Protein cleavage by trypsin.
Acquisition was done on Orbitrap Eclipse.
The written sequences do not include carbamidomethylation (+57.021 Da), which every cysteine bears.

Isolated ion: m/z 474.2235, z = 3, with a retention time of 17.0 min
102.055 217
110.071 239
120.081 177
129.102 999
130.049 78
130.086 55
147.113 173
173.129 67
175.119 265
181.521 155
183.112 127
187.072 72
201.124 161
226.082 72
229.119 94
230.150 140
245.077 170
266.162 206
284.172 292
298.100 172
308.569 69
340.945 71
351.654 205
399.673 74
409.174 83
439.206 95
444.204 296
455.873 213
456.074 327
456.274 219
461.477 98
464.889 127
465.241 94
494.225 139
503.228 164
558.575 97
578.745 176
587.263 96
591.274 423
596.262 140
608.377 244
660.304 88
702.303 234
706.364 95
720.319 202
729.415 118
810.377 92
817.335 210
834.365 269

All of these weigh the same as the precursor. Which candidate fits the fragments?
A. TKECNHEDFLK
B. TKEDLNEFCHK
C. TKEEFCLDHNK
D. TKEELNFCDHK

The answer is B, TKEDLNEFCHK.

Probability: 99%
Peak labels: y1+ = 147.113; y2+ = 284.172; y3+ = 444.204; y4+ = 591.274; y5+ = 720.319; y6+ = 834.365; y9++ = 596.262; y10++ = 660.304; b2+ = 230.150; y1-H2O+ = 129.102; y1-NH3+ = 130.086; y2-H2O+ = 266.162; y5-H2O+ = 702.303; y5-H2O++ = 351.654; y6-NH3+ = 817.335; y6-NH3++ = 409.174; y9-H2O++ = 587.263; imm. E = 102.055; imm. H = 110.071; imm. F = 120.081